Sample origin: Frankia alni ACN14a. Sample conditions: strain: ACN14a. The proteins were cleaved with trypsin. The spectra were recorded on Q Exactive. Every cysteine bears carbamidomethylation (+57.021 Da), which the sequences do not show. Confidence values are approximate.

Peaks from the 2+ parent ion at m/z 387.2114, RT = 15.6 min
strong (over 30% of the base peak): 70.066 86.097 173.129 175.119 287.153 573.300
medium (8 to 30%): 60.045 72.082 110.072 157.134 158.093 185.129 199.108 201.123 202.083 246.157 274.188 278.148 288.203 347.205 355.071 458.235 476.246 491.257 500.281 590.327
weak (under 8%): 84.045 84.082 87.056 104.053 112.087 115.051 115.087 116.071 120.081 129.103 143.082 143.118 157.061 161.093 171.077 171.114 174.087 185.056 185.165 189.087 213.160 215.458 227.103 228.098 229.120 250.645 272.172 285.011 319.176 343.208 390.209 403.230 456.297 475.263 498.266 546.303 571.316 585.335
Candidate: SLPETAR, 99%
Modified residues: none
Monoisotopic mass: 772.4079 Da
Matched intensity: 60%
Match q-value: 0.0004
Source protein: Possible iron-chelator utilization protein (FRAAL5597, Q0RE81)
Precursor neutral mass: 772.408 Da
Order not fixed by the main ion series: S1-L2
Ions assigned: 60.05 a1 | 70.07 imm(P) | 84.05 imm(E-H2O) | 86.10 imm(L/I) | 112.09 imm(R-NH3) | 158.09 y1-NH3 | 173.13 a2 | 175.12 y1 | 199.11 internal PE-CO | 201.12 b2 | 227.10 internal PE | 246.16 y2 | 278.15 y5-H2O²⁺ | 287.15 y5²⁺ | 347.21 y3 | 458.24 y4-H2O | 476.25 y4 | 573.30 y5